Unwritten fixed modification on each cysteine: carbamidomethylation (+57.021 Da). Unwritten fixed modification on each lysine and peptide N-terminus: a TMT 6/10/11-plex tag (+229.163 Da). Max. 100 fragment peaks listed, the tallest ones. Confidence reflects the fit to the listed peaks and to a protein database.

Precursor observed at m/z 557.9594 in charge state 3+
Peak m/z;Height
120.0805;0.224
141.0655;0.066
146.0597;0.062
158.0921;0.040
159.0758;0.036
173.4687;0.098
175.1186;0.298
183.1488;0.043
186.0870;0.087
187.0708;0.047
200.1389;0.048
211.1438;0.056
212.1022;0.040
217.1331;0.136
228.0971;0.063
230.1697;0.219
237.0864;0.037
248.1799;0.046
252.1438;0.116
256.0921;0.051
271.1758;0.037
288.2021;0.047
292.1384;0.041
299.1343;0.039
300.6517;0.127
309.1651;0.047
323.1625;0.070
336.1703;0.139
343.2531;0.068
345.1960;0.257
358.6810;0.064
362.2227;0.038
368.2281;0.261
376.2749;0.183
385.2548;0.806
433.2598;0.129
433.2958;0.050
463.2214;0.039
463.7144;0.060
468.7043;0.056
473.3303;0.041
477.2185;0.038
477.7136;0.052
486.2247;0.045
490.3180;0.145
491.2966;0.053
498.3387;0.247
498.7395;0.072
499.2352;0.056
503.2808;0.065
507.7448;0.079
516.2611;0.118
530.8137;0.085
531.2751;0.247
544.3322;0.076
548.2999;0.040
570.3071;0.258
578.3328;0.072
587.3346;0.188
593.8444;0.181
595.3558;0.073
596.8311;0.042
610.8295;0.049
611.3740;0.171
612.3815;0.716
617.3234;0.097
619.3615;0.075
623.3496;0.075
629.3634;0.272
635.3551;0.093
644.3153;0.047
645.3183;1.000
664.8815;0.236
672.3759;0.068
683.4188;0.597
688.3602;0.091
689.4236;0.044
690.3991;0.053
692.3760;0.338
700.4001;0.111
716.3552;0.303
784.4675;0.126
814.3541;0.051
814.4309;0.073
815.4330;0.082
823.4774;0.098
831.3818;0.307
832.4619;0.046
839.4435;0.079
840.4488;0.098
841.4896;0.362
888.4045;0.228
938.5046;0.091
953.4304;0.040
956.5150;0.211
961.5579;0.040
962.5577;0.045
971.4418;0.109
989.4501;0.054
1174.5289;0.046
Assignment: DWNADGTANIPLR (confidence 0.99)
Modifications: only the fixed ones | Elemental formula: C70[13C]4H115N20[15N]O23 | Precursor mass error: -0.9 ppm | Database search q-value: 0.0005 | Taxon: Chaetomium thermophilum | Neutral mass: 1670.856 Da | Order not fixed by the main ion series: none
Assignments:
  141.0655 internal GT-H2O
  158.0921 y1-NH3
  159.0758 internal GT
  175.1186 y1
  183.1488 internal IP-CO
  186.0870 internal NA
  187.0708 internal AD
  211.1438 internal IP
  230.1697 intact tag
  271.1758 y2-NH3
  288.2021 y2
  345.1960 b1
  368.2281 y3-NH3
  385.2548 y3
  498.3387 y4
  503.2808 a2
  531.2751 b2
  595.3558 y5-NH3
  612.3815 y5
  617.3234 a3
  645.3183 b3
  683.4188 y6
  688.3602 a4
  716.3552 b4
  784.4675 y7
  814.3541 b5-NH3
  823.4774 y8-H2O
  831.3818 b5
  841.4896 y8
  888.4045 b6
  938.5046 y9-H2O
  956.5150 y9
  971.4418 b7-H2O
  989.4501 b7
  1174.5289 b9

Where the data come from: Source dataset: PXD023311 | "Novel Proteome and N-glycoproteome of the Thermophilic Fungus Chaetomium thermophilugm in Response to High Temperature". In terms of species, the sample is from Thermochaetoides thermophila. Experimental condition: strain: CGMCC 3.17990; material: mycelium; medium: CCM medium; time: 3 days growth; temperature: 30, 50 and 55 °C mixed in one TMT set; fraction: 16. Peptides were produced with trypsin as the protease. Note that the data were acquired on Q Exactive Plus with HCD fragmentation.